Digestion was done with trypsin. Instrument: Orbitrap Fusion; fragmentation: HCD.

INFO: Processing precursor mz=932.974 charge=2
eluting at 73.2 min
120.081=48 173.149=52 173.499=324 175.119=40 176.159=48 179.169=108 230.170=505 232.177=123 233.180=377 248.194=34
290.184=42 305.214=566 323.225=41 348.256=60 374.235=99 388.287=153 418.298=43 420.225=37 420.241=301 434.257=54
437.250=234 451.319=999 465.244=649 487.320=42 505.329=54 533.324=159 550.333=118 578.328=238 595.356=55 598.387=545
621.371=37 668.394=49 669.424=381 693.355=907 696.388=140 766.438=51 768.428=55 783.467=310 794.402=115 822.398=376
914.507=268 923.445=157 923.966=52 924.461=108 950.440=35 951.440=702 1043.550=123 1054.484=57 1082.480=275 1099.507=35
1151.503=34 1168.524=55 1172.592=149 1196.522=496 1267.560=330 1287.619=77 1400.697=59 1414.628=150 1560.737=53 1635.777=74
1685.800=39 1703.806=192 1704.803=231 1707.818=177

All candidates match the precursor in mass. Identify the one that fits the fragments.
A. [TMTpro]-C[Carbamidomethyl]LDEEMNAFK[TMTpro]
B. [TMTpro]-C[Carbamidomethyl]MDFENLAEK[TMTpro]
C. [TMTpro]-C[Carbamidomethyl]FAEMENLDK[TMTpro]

[TMTpro]-C[Carbamidomethyl]LDEEMNAFK[TMTpro], listed as A.

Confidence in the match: very strong
Identified fragments: 120.081 F immonium, 305.214 cleaved tag, 437.250 a1, 451.319 y1, 465.244 b1, 550.333 a2, 578.328 b2, 598.387 y2, 669.424 y3, 693.355 b3, 766.438 y4-NH3, 783.467 y4, 794.402 a4, 822.398 b4, 914.507 y5, 923.445 a5, 923.966 precursor-H2O^2, 924.461 precursor-NH3^2, 951.440 b5, 1043.550 y6, 1054.484 a6, 1082.480 b6, 1168.524 a7, 1172.592 y7, 1196.522 b7, 1267.560 b8, 1287.619 y8, 1400.697 y9, 1414.628 b9